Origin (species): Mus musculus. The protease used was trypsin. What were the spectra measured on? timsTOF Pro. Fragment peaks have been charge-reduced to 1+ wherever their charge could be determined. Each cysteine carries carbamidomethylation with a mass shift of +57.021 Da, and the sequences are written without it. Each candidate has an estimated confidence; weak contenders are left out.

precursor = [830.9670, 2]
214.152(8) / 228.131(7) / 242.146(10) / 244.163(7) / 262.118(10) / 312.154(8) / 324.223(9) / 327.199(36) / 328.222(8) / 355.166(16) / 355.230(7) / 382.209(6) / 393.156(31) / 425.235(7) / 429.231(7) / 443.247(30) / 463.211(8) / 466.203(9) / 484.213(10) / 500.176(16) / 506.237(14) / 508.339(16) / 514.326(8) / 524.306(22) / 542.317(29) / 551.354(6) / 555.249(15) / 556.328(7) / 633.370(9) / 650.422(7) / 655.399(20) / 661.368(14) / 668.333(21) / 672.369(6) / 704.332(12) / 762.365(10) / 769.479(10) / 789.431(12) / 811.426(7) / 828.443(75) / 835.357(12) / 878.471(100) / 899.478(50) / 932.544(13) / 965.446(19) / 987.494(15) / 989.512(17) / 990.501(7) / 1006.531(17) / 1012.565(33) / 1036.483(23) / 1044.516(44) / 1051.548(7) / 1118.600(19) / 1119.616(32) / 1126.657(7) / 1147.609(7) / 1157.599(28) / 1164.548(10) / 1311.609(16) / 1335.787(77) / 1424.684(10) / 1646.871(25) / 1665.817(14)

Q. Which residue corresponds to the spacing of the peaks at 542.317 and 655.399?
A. Gap: 113.082 | Match: leucine or isoleucine (L/I) | Residue mass: 113.084

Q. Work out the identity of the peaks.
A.
b3 328.222
y3 355.166
y7-H2O++ 382.209
b4-H2O 425.235
b4 443.247
y4-H2O 466.203
y4 484.213
b5-H2O 524.306
b5 542.317
y5 555.249
b6 655.399
internal PLIAEH 661.368
y6 668.333
y8 878.471
y9-NH3 989.512
y9 1006.531
y10 1119.616

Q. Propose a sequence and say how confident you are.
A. TLIDVLQPLIAEHQA
Posterior probability: 0.99

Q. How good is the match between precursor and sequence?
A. Theory gives m/z 830.9671; the error is then -0.1 ppm.

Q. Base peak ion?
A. The peak at m/z 878.471 is assigned to y8, which represents the last 8 residues (PLIAEHQA), charge 1+.

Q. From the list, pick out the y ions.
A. y3, y4, y5, y6, y8, y9 and y10.